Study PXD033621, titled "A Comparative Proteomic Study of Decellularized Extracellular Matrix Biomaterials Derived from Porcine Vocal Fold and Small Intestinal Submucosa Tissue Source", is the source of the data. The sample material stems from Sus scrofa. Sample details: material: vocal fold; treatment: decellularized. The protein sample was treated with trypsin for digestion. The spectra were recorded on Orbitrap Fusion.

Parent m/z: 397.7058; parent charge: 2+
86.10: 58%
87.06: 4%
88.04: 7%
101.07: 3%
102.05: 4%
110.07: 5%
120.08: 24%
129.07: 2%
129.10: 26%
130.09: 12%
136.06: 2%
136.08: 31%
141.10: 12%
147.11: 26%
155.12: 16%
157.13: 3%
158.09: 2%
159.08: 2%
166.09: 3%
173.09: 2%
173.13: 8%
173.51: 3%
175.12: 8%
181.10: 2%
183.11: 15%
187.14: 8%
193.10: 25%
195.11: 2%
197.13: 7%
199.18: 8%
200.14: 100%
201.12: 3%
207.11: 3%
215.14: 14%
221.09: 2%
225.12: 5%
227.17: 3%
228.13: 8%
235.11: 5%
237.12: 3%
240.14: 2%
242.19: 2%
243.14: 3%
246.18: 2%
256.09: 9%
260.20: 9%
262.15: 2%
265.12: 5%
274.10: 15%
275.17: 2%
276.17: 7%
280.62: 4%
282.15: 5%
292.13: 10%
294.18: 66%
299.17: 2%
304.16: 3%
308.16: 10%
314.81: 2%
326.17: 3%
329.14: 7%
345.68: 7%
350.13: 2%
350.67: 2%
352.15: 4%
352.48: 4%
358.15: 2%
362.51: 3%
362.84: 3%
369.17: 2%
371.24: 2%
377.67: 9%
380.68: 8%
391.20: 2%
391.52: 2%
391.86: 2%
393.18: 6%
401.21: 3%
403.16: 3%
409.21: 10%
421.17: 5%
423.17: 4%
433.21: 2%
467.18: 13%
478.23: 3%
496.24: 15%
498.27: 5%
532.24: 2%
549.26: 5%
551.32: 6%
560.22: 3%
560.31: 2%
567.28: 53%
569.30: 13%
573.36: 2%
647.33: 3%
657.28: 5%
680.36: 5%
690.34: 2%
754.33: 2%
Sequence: NIASDFK
Assignment confidence: 99%
Mods: none
Formula: C35H55N9O12
Theoretical neutral mass: 793.3970 Da
Cleavages seen: 6 of 6
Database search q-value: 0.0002
Ion assignments:
86.10 imm(L/I)
87.06 a1+
88.04 imm(D)
120.08 imm(F)
129.10 y1-H2O+
130.09 y1-NH3+
147.11 y1+
159.08 AS internal
200.14 a2+
228.13 b2+
256.09 ASD-H2O internal
274.10 ASD internal
276.17 y2-H2O+
282.15 b3-NH3+
294.18 y2+
299.17 b3+
350.13 SDF internal
369.17 b4-NH3+
391.20 y3-H2O+
409.21 y3+
421.17 ASDF internal
478.23 y4-H2O+
496.24 y4+
549.26 y5-H2O+
567.28 y5+
680.36 y6+